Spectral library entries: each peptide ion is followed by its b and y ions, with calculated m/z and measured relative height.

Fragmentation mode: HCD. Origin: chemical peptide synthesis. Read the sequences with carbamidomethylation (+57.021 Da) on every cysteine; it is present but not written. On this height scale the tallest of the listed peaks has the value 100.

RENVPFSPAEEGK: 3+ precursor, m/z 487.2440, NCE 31
147.113	4	y1
204.134	7	y2
250.135	3	b4(2+)
286.151	2	b2
298.661	11	b5(2+)
315.658	30	y6(2+)
333.177	8	y3
359.174	4	y7(2+)
372.195	2	b6(2+)
400.194	31	b3
415.711	2	b7(2+)
462.219	8	y4
481.235	8	y9(2+)
499.262	100	b4
533.257	16	y5
630.309	54	y6
657.310	1	b12(2+)
717.341	26	y7
743.383	25	b6
830.416	8	b7
864.410	8	y8
961.463	5	y9

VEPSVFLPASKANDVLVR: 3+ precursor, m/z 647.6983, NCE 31
175.119	6	y1
229.118	25	b2
274.187	2	y2
358.208	1	y6(2+)
387.271	4	y3
457.775	2	y8(2+)
486.340	12	y4
501.291	7	y9(2+)
536.809	4	y10(2+)
585.336	100	y11(2+)
601.367	3	y5
641.878	21	y12(2+)
715.410	34	y6
764.946	16	y14(2+)
786.447	20	y7
808.462	22	y15(2+)
856.988	28	y16(2+)
914.542	6	y8
1001.574	7	y9
1072.611	5	y10
1169.664	52	y11
1282.748	4	y12
1429.816	2	y13

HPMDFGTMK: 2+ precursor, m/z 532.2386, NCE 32
147.113	41	y1
235.119	48	b2
278.153	20	y2
366.159	1	b3
379.201	7	y3
436.222	12	y4
459.186	1	b8(2+)
463.709	54	y8(2+)
481.186	6	b4
583.291	36	y5
628.255	3	b5
685.276	7	b6
698.318	30	y6
786.324	12	b7
829.358	41	y7
917.364	7	b8
926.411	100	y8

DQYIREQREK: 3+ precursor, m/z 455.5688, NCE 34
147.113	7	y1
244.093	14	b2
276.155	1	y2
280.661	2	y4(2+)
423.233	14	y6(2+)
479.775	32	y7(2+)
560.315	4	y4
561.307	100	y8(2+)
609.797	1	b9(2+)
625.336	4	y9(2+)
689.358	3	y5

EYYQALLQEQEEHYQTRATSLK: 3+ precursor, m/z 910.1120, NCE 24
147.113	4	y1
293.113	31	b2
347.229	1	y3
452.764	3	y8(2+)
456.177	10	b3
534.296	3	y9(2+)
584.235	7	b4
602.825	6	y10(2+)
655.272	19	b5
667.347	4	y11(2+)
731.868	6	y12(2+)
768.356	14	b6
795.897	14	y13(2+)
860.418	31	y14(2+)
881.440	6	b7
924.448	64	y15(2+)
976.937	13	b15(2+)
980.990	100	y16(2+)
1009.499	4	b8
1037.532	77	y17(2+)
1067.584	1	y9
1073.050	94	y18(2+)
1137.080	44	y19(2+)
1204.643	1	y10
1218.611	43	y20(2+)
1291.612	1	b21(2+)

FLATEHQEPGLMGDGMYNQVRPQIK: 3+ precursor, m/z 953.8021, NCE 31
147.113	25	y1
260.197	13	y2
261.160	53	b2
332.197	13	b3
388.255	3	y3
433.245	8	b4
434.772	6	y7(2+)
485.308	57	y4
491.793	13	y8(2+)
555.764	16	b10(2+)
573.325	31	y9(2+)
612.306	19	b11(2+)
638.845	8	y10(2+)
641.409	56	y5
667.356	46	y11(2+)
699.346	30	b6
724.869	11	y12(2+)
740.478	37	y6
753.380	15	y13(2+)
763.851	3	b14(2+)
792.362	18	b15(2+)
818.900	24	y14(2+)
827.405	36	b7
868.536	34	y7
875.442	6	y15(2+)
903.953	6	y16(2+)
952.479	75	y17(2+)
956.447	100	b8
982.579	73	y8
1017.001	11	y18(2+)
1053.500	4	b9
1081.030	5	y19(2+)
1110.521	38	b10
1145.643	75	y9
1149.560	27	y20(2+)
1188.049	12	b21(2+)
1214.081	7	y21(2+)
1223.605	43	b11
1264.605	9	y22(2+)
1276.683	13	y10
1300.123	10	y23(2+)
1300.605	20	b23(2+)
1333.704	39	y11
1354.646	15	b12
1357.147	4	b24(2+)
1411.667	7	b13
1448.731	13	y12
1505.753	45	y13
1526.694	10	b14
1583.716	8	b15
1636.793	14	y14
1714.756	6	b16
1903.952	8	y17

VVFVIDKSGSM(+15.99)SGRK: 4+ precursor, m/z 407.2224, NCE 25
147.113	2	y1
199.144	14	b2
346.213	3	b3
360.235	2	y3
394.536	6	y11(3+)
413.198	5	y8(2+)
427.559	9	y12(3+)
447.267	3	y4
476.582	24	y13(3+)
477.245	22	y9(2+)
509.605	6	y14(3+)
534.759	28	y10(2+)
591.301	100	y11(2+)
640.835	38	y12(2+)
714.369	6	y13(2+)
738.356	2	y7
825.388	6	y8

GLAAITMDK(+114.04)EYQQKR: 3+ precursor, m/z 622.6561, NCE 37
171.113	100	b2
175.119	52	y1
242.150	92	b3
303.214	21	y2
313.187	25	b4
431.272	29	y3
547.291	34	y7(2+)
559.331	38	y4
604.805	41	y8(2+)
670.325	41	y9(2+)
720.849	92	y10(2+)
722.394	82	y5
777.391	27	y11(2+)
812.909	19	y12(2+)
848.428	15	y13(2+)
851.437	82	y6
1093.575	46	y7
1208.602	69	y8
1339.642	37	y9
1440.690	32	y10